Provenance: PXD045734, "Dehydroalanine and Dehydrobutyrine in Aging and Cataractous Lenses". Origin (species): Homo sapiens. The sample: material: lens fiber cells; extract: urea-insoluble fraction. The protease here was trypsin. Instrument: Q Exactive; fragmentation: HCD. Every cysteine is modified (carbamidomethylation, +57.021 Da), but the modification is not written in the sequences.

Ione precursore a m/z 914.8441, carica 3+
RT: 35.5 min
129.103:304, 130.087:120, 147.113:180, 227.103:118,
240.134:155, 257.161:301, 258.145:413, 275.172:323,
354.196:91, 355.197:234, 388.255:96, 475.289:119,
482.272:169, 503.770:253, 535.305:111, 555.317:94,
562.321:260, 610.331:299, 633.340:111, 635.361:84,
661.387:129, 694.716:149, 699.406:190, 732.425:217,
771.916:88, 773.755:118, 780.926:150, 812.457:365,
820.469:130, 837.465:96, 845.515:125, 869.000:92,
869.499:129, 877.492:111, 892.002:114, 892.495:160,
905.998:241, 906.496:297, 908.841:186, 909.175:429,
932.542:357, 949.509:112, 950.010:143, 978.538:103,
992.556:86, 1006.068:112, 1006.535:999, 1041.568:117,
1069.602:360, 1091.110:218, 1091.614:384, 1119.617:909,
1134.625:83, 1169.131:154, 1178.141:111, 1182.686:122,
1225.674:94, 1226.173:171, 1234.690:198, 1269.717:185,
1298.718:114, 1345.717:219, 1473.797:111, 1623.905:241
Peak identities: 129.10 = y1-H2O, 130.09 = y1-NH3, 147.11 = y1, 227.10 = PE internal, 257.16 = y2-H2O, 258.15 = y2-NH3, 275.17 = y2, 354.20 = b6(2+), 355.20 = PEK internal, 388.26 = y3, 475.29 = y4, 482.27 = b4, 503.77 = b9(2+), 535.31 = y10(2+), 555.32 = PEKSL internal, 562.32 = y5, 610.33 = b5, 635.36 = y12(2+), 661.39 = y6, 699.41 = y13(2+), 732.43 = y7, 771.92 = b14-H2O(2+), 780.93 = b14(2+), 812.46 = y15(2+), 820.47 = b7, 837.47 = b15(2+), 845.52 = y8, 869.00 = y16(2+), 869.50 = y16(2+) 13C, 877.49 = b8, 906.00 = b16(2+), 906.50 = b16(2+) 13C, 908.84 = precursor-H2O(3+), 909.18 = precursor-NH3(3+), 932.54 = y9, 949.51 = b17(2+), 950.01 = b17(2+) 13C, 978.54 = a9, 1006.54 = b9, 1041.57 = b19(2+), 1069.60 = y10, 1091.11 = b20(2+), 1091.61 = b20(2+) 13C, 1119.62 = b10, 1134.63 = b21(2+), 1169.13 = b22-H2O(2+), 1178.14 = b22(2+), 1182.69 = y11, 1225.67 = b23-H2O(2+), 1226.17 = b23-NH3(2+), 1234.69 = b23(2+), 1269.72 = y12, 1298.72 = b24(2+), 1345.72 = b12, 1473.80 = b13, 1623.91 = y15
Putative peptide: RPVEQPLGEIPEKSLHSIAVSSIQK [almost certain]
PTMs: none
Theoretical neutral mass: 2741.5076 Da
Explained intensity: 92%
Bonds covered: 20 of 24
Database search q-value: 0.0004
Source protein: Gap junction alpha-8 protein (GJA8, P48165)
Location: 238-262
Order not shown by the fragments: R1-E4, P11-E12